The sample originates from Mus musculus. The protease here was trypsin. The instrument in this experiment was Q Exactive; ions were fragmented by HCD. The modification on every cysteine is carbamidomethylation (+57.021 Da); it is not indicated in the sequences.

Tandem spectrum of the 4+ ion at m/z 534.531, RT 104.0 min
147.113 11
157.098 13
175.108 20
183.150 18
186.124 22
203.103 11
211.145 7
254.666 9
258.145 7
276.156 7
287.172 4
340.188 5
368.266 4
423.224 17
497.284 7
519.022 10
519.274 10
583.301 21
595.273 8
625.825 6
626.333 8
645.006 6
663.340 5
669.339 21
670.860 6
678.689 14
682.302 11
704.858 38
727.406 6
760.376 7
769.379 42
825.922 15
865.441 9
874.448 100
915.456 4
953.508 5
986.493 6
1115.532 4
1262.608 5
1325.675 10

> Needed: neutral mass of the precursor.
2134.095 Da. Working: subtract the proton mass 1.00728 from the m/z, then multiply by 4.

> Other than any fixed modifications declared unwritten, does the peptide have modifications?
None.

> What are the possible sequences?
{"TTGKPIEASIRGELSGDFEK": 0.99}

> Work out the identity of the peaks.
147.113 y_1
175.108 a_2
183.150 int(PI-CO)
186.124 int(GK)
203.103 b_2
211.145 int(PI)
258.145 y_2-H2O
276.156 y_2
287.172 int(TGK)
340.188 int(PIE)
423.224 y_3
583.301 y_16^3
595.273 y_5
625.825 y_11^2
645.006 y_18^3
669.339 y_12^2
670.860 b_13^2
678.689 y_19^3
682.302 y_6
704.858 y_13^2
727.406 b_7
760.376 y_14-H2O^2
769.379 y_14^2
825.922 y_15^2
865.441 y_16-H2O^2
874.448 y_16^2
986.493 b_19-NH3^2

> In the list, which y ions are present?
y1, y2, y3, y5, y6, y11, y12, y13, y14, y15, y16, y18 and y19.

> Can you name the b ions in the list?
b2, b7 and b13.